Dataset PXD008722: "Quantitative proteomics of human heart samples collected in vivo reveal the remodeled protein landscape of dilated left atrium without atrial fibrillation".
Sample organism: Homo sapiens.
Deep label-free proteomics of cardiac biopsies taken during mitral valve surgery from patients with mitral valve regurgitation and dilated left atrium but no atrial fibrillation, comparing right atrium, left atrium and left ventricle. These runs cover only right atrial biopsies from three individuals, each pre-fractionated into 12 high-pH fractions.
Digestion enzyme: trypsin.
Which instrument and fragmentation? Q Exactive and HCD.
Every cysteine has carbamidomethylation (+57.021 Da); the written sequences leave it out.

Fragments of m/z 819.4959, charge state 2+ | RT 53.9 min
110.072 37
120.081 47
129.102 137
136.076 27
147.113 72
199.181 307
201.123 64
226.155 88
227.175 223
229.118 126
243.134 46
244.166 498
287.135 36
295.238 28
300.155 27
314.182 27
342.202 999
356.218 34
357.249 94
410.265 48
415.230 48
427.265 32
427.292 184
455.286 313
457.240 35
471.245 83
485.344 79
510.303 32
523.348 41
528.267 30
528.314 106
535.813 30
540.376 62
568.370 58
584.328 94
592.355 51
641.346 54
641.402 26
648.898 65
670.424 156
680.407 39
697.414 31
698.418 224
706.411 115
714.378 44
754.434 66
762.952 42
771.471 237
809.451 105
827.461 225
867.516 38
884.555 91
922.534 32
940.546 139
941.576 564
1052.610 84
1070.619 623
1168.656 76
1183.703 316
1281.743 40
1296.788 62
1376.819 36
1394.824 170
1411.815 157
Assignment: LLDLLEGLTGQKLPK
Estimated confidence: 0.99
Formula: C75H132N18O22; Calculated monoisotopic mass: 1636.9764 Da; Mass error: +0.5 ppm; Explained intensity: 82%; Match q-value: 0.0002; Source protein: Dystrophin (DMD, P11532); Protein positions: 50-64; Precursor neutral mass: 1636.977 Da; Residues whose order the peaks leave open: G10-Q11
Explained peaks:
147.113 y1
244.166 y2
357.249 y3
485.344 y4
670.424 y6
771.471 y7
884.555 y8
941.576 y9
1070.619 y10
535.813 y10²⁺
1183.703 y11
592.355 y11²⁺
1296.788 y12
648.898 y12²⁺
1411.815 y13
706.411 y13²⁺
762.952 y14²⁺
227.175 b2
342.202 b3
455.286 b4
568.370 b5
697.414 b6
754.434 b7
867.516 b8
1281.743 b12
1394.824 b13
129.102 y1-H2O
226.155 y2-H2O
1052.610 y10-H2O
1376.819 b13-H2O
199.181 a2
427.292 a4
540.376 a5
201.123 internal LD-CO
229.118 internal LD
243.134 internal LE
287.135 internal TGQ
300.155 internal LEG
314.182 internal GQK
356.218 internal LLE
415.230 internal TGQK
427.265 internal GQKL
471.245 internal DLLE